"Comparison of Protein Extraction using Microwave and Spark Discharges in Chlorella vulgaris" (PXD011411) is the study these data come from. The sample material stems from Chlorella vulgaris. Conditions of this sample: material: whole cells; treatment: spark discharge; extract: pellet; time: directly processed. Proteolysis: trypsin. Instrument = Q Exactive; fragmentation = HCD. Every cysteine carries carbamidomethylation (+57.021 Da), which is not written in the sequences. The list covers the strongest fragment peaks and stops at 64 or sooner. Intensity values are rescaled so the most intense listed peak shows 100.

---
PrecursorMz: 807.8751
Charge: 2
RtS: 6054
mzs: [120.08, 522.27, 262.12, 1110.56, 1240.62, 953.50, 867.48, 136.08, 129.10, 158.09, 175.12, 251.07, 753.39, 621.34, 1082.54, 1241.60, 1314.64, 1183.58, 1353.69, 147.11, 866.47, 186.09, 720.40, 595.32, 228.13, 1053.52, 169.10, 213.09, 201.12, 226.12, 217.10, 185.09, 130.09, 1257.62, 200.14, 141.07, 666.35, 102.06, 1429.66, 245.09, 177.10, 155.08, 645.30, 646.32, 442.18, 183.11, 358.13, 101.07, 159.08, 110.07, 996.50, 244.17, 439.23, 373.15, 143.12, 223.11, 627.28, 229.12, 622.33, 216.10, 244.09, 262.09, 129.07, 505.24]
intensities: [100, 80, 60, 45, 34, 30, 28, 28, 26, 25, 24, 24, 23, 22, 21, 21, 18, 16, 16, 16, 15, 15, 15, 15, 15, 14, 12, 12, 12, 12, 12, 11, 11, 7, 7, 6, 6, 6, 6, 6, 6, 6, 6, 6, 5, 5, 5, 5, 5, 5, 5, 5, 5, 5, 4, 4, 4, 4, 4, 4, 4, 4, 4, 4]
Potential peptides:
1. NADGFGGEFVVPSYR (90%)
Mods: none | Calculated mass: 1613.7474 Da | Intensity explained: 56% | Backbone bonds with an ion: 11 of 14 | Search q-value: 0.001 | Observed mass: 1613.736 Da | Order taken from the database: N1-A2, P12-Y14
Fragment matches:
y1	175.12
y4	522.27
y5	621.34
y6	720.40
y7	867.48
y8	996.50
y9	1053.52
y10	1110.56
y11	1257.62
y12	1314.64
y13	1429.66
b2	186.09
b4	358.13
y4-NH3	505.24
y11-NH3	1240.62
a2	158.09
internal PS	185.09
internal ADG	244.09
internal GFG	262.12
E immonium	102.06
F immonium	120.08
Y immonium	136.08